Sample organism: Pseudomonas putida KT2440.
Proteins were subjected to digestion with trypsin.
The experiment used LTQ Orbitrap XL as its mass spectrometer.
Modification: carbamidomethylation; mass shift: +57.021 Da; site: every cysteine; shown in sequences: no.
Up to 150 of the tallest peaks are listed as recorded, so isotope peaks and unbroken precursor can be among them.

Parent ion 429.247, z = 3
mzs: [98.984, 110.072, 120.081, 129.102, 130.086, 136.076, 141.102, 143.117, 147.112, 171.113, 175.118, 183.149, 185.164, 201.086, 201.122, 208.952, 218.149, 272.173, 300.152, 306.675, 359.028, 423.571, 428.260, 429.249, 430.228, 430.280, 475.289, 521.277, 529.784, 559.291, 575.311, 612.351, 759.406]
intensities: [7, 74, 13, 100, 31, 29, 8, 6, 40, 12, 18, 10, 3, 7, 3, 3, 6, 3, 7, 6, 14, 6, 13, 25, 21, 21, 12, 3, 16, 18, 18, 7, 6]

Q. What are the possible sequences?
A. KVAEVFHSVAAK
Chance of being right: 0.99
Runners-up: none

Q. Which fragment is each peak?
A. imm. H at 110.072, imm. F at 120.081, y_1-H2O at 129.102, y_1-NH3 at 130.086, b_3-H2O^2 at 141.102, internal VA-CO at 143.117, y_1 at 147.112, internal VA at 171.113, internal AE at 201.086, y_2-NH3 at 201.122, y_2 at 218.149, internal VAE at 300.152, y_6^2 at 306.675, precursor-NH3^3 at 423.571, precursor^3 at 429.249, y_5 at 475.289, y_10-NH3^2 at 521.277, y_10^2 at 529.784, y_6 at 612.351, y_7 at 759.406

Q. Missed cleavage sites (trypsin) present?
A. n = 1; after K1.

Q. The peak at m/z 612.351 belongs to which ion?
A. Assignment for m/z 612.351: y_6, i.e. the last 6 residues (HSVAAK), charge 1+.

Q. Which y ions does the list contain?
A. y1, y2, y5, y6, y7 and y10.